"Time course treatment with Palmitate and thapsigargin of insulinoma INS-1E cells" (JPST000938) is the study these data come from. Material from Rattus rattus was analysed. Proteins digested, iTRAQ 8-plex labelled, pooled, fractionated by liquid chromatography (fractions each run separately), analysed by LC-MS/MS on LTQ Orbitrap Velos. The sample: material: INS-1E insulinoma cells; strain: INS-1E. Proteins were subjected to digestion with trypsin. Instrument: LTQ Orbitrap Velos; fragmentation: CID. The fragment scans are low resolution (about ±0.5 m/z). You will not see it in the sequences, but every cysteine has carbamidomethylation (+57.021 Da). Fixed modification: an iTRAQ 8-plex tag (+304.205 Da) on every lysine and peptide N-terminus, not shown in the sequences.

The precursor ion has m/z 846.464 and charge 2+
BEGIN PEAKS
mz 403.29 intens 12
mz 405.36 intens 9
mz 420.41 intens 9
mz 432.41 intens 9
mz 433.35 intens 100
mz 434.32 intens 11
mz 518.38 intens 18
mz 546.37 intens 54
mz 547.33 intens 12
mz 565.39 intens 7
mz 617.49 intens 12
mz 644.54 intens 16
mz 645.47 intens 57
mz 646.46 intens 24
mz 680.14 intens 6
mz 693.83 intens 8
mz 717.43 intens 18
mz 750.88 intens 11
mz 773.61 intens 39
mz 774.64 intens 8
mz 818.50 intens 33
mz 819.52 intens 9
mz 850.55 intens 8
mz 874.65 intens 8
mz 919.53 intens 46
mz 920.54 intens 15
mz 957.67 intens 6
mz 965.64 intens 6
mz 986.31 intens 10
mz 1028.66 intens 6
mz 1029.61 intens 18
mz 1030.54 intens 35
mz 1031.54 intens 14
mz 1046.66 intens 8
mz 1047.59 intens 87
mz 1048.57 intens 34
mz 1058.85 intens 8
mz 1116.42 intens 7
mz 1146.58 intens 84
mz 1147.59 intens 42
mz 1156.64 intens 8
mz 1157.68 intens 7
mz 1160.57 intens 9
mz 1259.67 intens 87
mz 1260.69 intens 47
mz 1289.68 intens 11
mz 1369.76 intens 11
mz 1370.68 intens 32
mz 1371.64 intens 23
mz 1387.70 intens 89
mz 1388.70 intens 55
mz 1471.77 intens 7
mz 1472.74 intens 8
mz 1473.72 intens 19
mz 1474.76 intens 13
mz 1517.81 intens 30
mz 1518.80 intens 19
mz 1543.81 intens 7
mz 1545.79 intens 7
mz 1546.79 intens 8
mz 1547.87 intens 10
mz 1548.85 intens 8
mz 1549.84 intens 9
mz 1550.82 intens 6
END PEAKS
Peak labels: y3+ +LDR 403.29, y6+ +ANE 717.43, y7+ +T 818.50, y8+ +T 919.53, y9+ +Q 1047.59, y10+ +V 1146.58, y11+ +L 1259.67, b1+ +Q 433.35, b2+ +L 546.37, b3+ +V 645.47, b4+ +Q 773.61, b5+ +T 874.65, b7+ +TA 1046.66, b9+ +NE 1289.68, b11+ +LD 1517.81, y9-NH3+ 1030.54, b6-H2O+ 957.67, b7-H2O+ 1028.66, a1+ 405.36, a2+ 518.38, a3+ 617.49, b7-NH3+ or y9-H2O+ 1029.61, b1+ isotope 434.32, b2+ isotope 547.33, b4+ isotope 774.64, y7+ isotope 819.52, y8+ isotope 920.54, y9-NH3+ isotope 1031.54, y9+ isotope 1048.57, y10+ isotope 1147.59, y11+ isotope 1260.69, b11+ isotope 1518.80
Top hit: QLVQTTANELDR - 0.99
Elemental formula: C64[13C]7H122N21[15N]O25 | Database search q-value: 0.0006 | Source protein: Signal transducer and activator of transcription (Stat2, Q5XI26) | Protein positions: 197-208 | Observed mass: 1690.913 Da | Residues the ladder does not order: N8-E9, L10-D11